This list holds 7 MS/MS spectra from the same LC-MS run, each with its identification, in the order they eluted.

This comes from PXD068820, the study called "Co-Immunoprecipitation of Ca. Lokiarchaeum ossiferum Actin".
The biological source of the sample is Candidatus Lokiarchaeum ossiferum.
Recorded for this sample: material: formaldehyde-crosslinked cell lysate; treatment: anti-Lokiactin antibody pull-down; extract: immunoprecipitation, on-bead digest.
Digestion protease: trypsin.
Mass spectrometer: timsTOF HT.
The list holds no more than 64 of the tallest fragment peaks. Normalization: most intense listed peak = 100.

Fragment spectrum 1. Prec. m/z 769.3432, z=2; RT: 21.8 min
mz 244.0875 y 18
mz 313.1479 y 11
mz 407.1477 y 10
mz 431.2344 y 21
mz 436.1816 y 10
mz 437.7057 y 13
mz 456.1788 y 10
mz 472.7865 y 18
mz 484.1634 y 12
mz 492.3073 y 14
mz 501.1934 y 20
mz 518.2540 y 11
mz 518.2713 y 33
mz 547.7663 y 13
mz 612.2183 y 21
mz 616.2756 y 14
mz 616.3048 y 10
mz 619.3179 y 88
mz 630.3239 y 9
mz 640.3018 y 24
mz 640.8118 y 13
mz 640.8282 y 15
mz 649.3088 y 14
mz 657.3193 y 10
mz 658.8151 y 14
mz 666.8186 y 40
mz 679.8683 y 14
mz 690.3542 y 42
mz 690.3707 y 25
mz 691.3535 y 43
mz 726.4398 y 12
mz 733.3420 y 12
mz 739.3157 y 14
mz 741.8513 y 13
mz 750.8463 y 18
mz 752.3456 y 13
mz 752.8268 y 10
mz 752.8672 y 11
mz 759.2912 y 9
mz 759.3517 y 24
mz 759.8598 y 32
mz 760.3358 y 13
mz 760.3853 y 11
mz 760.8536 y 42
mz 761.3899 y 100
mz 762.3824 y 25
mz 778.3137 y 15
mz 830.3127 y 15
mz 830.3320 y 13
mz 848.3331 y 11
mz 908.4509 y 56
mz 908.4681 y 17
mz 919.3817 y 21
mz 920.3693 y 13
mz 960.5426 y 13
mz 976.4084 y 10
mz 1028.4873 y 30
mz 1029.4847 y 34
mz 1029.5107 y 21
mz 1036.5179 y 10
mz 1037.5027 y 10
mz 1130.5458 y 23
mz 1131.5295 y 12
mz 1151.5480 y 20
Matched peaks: 431.2344 -> y3, 518.2713 -> y4, 619.3179 -> y5, 690.3542 -> y6, 761.3899 -> y7, 908.4509 -> y8, 1036.5179 -> y9, 1151.5480 -> y10, 640.3018 -> y11^2, 848.3331 -> b7, 919.3817 -> b8, 484.1634 -> b4-H2O, 612.2183 -> b5-H2O, 759.2912 -> b6-H2O, 830.3320 -> b7-H2O, 760.3358 -> prec-H2O^2, 501.1934 -> int. EQDQ
Possible peptides:
1. EEQDQFAATSQQR (prob. 99%)

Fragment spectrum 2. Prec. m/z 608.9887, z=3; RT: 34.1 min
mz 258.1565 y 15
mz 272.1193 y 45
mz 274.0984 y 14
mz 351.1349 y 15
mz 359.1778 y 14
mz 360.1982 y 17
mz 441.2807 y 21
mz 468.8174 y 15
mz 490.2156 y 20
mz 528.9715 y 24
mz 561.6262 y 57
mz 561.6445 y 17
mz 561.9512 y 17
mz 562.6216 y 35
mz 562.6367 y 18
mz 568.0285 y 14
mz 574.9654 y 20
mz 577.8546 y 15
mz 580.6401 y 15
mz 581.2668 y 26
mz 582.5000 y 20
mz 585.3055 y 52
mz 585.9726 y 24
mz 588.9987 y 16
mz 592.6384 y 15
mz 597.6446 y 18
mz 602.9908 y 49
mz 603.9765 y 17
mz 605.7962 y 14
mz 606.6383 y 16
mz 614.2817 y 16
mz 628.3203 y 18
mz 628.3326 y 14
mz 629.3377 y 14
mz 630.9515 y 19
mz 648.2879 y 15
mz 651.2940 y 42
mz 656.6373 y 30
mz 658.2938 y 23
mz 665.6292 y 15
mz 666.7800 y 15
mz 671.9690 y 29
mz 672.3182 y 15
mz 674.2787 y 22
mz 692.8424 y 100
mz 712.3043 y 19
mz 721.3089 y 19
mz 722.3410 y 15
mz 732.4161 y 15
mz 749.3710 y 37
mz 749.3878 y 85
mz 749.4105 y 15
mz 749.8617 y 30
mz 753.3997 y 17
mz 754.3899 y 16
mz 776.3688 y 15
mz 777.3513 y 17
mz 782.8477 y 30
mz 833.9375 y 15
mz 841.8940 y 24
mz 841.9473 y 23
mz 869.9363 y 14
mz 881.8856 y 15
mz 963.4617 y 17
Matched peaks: 628.3203 -> y9^2, 692.8424 -> y10^2, 749.3878 -> y11^2, 841.9473 -> y13^2, 441.2807 -> b5, 602.9908 -> prec-H2O^3
Possible peptides:
1. AAGKIEHEWFEVPRR (prob. 90%)

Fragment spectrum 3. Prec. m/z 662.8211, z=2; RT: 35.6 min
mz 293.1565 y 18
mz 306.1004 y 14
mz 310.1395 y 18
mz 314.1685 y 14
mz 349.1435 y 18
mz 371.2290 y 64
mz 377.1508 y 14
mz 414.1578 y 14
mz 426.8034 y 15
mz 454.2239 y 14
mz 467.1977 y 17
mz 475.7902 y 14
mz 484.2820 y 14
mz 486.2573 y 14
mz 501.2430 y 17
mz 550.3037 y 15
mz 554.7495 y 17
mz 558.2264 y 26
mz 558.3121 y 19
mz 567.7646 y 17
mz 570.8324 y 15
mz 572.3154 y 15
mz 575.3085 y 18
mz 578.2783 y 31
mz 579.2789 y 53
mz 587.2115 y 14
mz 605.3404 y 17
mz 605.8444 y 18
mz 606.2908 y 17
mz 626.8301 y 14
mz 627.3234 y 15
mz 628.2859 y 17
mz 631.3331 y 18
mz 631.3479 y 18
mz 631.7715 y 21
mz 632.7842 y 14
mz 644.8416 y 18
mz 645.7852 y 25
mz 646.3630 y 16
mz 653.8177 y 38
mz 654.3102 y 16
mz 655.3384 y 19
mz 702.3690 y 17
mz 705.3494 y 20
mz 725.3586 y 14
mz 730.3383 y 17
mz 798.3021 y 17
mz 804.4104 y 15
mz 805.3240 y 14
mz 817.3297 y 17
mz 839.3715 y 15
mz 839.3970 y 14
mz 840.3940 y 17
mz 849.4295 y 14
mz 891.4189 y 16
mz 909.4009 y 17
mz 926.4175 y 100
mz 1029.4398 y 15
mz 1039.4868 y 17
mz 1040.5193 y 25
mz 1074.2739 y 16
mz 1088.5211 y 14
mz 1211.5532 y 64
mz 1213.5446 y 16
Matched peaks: 578.2783 -> y5, 725.3586 -> y6, 839.3970 -> y7, 926.4175 -> y8, 1039.4868 -> y9, 1211.5532 -> y11, 606.2908 -> y11^2, 486.2573 -> b5, 909.4009 -> y8-NH3, 730.3383 -> b7-NH3, 653.8177 -> prec-H2O^2, 654.3102 -> prec-NH3^2
Possible peptides:
1. IGDLSNFTTNDK (prob. 99%)

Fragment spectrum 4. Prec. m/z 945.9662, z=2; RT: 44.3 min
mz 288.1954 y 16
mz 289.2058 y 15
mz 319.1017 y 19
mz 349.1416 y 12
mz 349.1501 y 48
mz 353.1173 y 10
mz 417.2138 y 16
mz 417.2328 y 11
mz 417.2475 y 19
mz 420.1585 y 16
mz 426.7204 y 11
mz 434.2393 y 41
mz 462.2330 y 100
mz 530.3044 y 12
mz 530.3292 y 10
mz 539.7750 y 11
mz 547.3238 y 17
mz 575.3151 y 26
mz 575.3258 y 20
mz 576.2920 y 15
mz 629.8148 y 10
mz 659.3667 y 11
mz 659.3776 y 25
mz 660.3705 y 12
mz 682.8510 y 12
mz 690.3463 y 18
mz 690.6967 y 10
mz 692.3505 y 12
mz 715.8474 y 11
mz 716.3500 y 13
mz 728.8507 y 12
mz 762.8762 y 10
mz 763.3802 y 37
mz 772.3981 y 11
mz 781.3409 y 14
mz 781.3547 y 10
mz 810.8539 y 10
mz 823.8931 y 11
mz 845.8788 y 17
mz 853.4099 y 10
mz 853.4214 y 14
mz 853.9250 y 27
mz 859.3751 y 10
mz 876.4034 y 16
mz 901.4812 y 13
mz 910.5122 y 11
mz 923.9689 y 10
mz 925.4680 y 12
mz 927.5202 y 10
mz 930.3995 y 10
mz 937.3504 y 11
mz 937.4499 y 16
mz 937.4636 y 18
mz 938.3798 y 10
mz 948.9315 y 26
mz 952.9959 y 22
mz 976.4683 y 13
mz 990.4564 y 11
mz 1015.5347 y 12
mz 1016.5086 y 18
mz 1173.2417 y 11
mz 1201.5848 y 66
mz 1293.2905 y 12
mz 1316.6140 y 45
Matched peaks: 417.2475 -> y3, 530.3292 -> y4, 659.3776 -> y5, 901.4812 -> y7, 1015.5347 -> y8, 1201.5848 -> y10, 1316.6140 -> y11, 853.4214 -> y14^2, 349.1501 -> b3, 462.2330 -> b4, 575.3151 -> b5, 690.3463 -> b6, 876.4034 -> b8, 990.4564 -> b9, 762.8762 -> y13-H2O^2, 763.3802 -> y13-NH3^2, 859.3751 -> b8-NH3, 434.2393 -> a4, 547.3238 -> a5, 937.4499 -> prec-NH3^2, 853.9250 -> y14^2 13C
Possible peptides:
1. ANYLIDGENNQELELR (prob. 99%)

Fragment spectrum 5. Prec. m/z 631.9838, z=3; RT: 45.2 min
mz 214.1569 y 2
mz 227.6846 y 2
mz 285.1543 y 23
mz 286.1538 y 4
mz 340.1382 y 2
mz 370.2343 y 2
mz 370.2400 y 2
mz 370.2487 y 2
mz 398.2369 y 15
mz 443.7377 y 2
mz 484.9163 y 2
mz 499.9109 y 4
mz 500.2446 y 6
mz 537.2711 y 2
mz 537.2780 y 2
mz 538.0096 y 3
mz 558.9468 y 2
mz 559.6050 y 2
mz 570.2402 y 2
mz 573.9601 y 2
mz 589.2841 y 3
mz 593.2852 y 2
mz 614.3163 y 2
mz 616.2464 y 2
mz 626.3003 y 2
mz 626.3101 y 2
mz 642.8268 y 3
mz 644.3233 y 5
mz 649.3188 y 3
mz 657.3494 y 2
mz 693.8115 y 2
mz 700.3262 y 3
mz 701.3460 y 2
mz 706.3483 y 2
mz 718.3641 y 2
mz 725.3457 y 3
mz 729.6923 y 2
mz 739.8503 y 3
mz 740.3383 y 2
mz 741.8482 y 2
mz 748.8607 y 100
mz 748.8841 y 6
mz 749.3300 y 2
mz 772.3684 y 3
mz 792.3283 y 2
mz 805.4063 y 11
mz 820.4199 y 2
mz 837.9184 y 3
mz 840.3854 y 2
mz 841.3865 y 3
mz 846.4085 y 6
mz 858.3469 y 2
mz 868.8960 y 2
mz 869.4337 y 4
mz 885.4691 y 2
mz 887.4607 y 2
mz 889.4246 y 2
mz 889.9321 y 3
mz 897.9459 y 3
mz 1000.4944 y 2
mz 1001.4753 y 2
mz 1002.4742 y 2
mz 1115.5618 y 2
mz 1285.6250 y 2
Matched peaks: 657.3494 -> y5, 772.3684 -> y6, 885.4691 -> y7, 1000.4944 -> y8, 614.3163 -> y10^2, 642.8268 -> y11^2, 700.3262 -> y12^2, 748.8607 -> y13^2, 805.4063 -> y14^2, 537.2711 -> y14^3, 869.4337 -> y15^2, 897.9459 -> y16^2, 285.1543 -> b3, 398.2369 -> b4, 739.8503 -> y13-H2O^2, 740.3383 -> y13-NH3^2, 889.4246 -> y16-NH3^2, 593.2852 -> b6-NH3, 649.3188 -> b7-H2O, 626.3101 -> prec-NH3^3, 889.9321 -> y16-NH3^2 13C
Possible peptides:
1. VGQIPDGNIDIDTHMLR (prob. 99%)

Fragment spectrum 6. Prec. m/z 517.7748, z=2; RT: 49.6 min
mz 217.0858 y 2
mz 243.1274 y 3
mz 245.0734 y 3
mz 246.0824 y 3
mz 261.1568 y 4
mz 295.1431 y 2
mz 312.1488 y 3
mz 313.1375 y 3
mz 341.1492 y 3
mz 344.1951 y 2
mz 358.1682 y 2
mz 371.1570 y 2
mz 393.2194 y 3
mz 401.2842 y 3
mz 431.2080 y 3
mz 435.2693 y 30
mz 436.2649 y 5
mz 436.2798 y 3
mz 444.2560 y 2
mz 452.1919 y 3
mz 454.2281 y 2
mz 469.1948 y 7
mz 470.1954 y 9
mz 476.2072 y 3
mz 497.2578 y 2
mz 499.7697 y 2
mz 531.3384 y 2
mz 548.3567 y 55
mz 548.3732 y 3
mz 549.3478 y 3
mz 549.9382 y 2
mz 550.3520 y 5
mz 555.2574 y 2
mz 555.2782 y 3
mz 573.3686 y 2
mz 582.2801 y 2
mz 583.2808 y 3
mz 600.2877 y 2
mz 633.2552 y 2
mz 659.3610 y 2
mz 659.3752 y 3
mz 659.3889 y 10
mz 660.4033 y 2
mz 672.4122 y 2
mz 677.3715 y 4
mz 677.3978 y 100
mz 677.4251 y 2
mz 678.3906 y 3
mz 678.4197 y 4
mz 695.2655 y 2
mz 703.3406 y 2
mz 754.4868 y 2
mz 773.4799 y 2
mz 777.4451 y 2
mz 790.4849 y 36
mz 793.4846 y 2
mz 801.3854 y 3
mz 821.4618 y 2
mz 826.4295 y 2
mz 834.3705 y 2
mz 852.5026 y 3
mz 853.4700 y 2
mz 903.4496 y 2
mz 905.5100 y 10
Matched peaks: 435.2693 -> y3, 548.3567 -> y4, 677.3978 -> y5, 790.4849 -> y6, 905.5100 -> y7, 245.0734 -> b2, 600.2877 -> b5, 659.3889 -> y5-H2O, 444.2560 -> y7-H2O^2, 469.1948 -> b4-H2O, 582.2801 -> b5-H2O, 217.0858 -> a2
Possible peptides:
1. EDIELFLR (prob. 99%)

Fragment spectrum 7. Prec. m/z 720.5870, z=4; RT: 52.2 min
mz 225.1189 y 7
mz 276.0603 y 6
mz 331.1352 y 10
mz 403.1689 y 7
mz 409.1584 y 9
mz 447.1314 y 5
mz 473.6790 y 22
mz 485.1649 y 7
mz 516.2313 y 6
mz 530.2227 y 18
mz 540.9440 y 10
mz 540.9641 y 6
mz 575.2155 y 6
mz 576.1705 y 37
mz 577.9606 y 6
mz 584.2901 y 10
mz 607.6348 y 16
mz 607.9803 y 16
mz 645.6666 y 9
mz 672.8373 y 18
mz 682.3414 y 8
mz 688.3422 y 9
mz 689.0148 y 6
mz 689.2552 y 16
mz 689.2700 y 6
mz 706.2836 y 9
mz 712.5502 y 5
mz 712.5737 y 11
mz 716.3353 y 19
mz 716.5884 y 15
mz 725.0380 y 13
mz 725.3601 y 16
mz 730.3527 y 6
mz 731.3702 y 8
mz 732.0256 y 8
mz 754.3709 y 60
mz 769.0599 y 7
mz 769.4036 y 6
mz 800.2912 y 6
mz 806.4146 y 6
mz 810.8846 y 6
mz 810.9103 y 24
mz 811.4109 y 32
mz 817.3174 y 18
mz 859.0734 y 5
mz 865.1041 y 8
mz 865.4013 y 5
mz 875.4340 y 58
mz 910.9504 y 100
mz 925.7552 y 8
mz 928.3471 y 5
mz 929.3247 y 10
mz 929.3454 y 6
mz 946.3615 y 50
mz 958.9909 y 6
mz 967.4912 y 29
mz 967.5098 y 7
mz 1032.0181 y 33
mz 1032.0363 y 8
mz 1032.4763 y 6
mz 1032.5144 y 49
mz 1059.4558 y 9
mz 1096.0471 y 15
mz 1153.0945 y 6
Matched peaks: 672.8373 -> y11^2, 754.3709 -> y12^2, 810.9103 -> y13^2, 540.9440 -> y13^3, 875.4340 -> y14^2, 910.9504 -> y15^2, 607.6348 -> y15^3, 967.4912 -> y16^2, 1032.0181 -> y17^2, 688.3422 -> y17^3, 1096.0471 -> y18^2, 447.1314 -> b4, 576.1705 -> b5, 689.2552 -> b6, 817.3174 -> b7, 946.3615 -> b8, 1059.4558 -> b9, 958.9909 -> y16-NH3^2, 800.2912 -> b7-NH3, 928.3471 -> b8-H2O, 929.3247 -> b8-NH3, 716.3353 -> prec-NH3^4, 403.1689 -> int. C(cam)EL, 716.5884 -> prec-NH3^4 13C, 811.4109 -> y13^2 13C, 929.3454 -> b8-H2O 13C, 1032.5144 -> y17^2 13C
Possible peptides:
1. NGDC(cam)ELQELAEIYEIRDHQFQGSK (prob. 90%)